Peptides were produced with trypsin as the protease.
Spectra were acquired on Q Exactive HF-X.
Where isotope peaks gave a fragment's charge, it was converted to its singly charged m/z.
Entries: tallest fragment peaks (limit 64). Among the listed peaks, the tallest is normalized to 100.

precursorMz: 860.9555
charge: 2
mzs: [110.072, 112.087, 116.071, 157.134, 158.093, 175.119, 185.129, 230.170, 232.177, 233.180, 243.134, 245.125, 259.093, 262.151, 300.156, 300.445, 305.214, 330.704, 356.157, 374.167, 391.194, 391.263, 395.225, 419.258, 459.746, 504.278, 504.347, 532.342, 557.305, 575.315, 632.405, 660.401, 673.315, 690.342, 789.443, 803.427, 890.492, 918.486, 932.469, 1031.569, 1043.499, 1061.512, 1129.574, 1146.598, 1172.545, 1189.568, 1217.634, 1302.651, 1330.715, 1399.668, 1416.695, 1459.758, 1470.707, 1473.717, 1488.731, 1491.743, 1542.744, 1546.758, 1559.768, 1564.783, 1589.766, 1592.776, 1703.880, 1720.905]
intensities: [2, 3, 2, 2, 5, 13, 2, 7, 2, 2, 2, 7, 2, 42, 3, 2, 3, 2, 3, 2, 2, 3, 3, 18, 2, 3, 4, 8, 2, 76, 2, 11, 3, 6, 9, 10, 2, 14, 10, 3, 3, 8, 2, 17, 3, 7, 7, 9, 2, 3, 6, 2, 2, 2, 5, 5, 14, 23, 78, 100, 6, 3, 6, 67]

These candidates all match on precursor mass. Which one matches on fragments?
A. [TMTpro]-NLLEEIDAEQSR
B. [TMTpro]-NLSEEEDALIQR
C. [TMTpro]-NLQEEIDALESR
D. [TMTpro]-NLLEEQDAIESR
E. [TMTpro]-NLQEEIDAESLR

Candidate C. How many b and y ions match? 7 for A, 5 for B, 21 for C, 15 for D and 17 for E.

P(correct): 0.99
Assigned peaks: y(5) 575.32 | precursor 1720.91 | y(2) 262.15 | b(1) 419.26 | b(7) 1146.60 | b(5) 918.49 | y(1) 175.12 | b(3) 660.40 | y(7) 803.43 | y(8) 932.47 | b(4) 789.44 | y(11) 1302.65 | b(2) 532.34 | y(9) 1061.51 | y(10) 1189.57 | b(8) 1217.63 | y(2)-NH3 245.13 | y(6) 690.34 | y(1)-NH3 158.09 | a(2) 504.35 | imm. R-NH3 112.09 | y(10)-NH3 1172.55 | y(4) 504.28 | y(9)-H2O 1043.50 | whole tag 305.21 | b(6) 1031.57 | y(6)-NH3 673.32 | IDA internal 300.16 | a(1) 391.26 | y(3) 391.19 | y(3)-NH3 374.17 | b(9) 1330.72 | EE internal 259.09 | b(7)-NH3 1129.57 | b(10) 1459.76 | AL internal 185.13 | a(5) 890.49 | AL-CO internal 157.13 | EI internal 243.13 | a(3) 632.41 | y(5)-H2O 557.31